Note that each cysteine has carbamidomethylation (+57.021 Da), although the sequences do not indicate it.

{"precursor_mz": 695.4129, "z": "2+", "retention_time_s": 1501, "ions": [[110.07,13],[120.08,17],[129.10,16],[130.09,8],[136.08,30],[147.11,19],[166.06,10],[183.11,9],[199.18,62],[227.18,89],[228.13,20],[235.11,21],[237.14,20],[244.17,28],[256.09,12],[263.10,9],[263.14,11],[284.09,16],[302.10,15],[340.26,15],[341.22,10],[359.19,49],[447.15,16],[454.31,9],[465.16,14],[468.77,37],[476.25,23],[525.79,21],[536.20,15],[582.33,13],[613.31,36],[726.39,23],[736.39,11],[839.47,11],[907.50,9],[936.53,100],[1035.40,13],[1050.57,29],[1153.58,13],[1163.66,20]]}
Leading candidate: LLLNPLLHGSAGGK
Est. probability: 99%
Mods: none; Formula: C63H108N18O17; Calculated monoisotopic mass: 1388.8140 Da; Precursor mass error: -2.0 ppm; Explained intensity: 63%; Backbone bonds with an ion: 8 of 13; From protein: Ribonucleoprotein PTB-binding 1 (RAVER1, Q8IY67); Residues: 345-358; Protein's organism: Homo sapiens; Precursor neutral mass: 1388.811 Da; Stretches of unproven order: G9-G13
Explained peaks: 936.53 (y10), 227.18 (b2), 199.18 (a2), 468.77 (y10(2+)), 613.31 (y7), 1050.57 (y11), 476.25 (y6), 726.39 (y8), 525.79 (y11(2+)), 1163.66 (y12), 228.13 (LN internal), 147.11 (y1), 129.10 (y1-18), 340.26 (b3), 582.33 (y12(2+)), 110.07 (immonium H), 839.47 (y9), 341.22 (LLN internal), 454.31 (b4), 130.09 (y1-17)

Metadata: The sample was obtained from Homo sapiens. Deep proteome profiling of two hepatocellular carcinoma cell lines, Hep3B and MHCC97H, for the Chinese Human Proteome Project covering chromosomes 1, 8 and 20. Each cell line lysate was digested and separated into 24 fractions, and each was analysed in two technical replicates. Conditions of this sample: run type: fraction series; strain: Hep3B; material: cells; health: hepatocellular carcinoma; method: Q Exactive, data-dependent LC-MS/MS; fraction: fraction 21. Peptides were fragmented with HCD.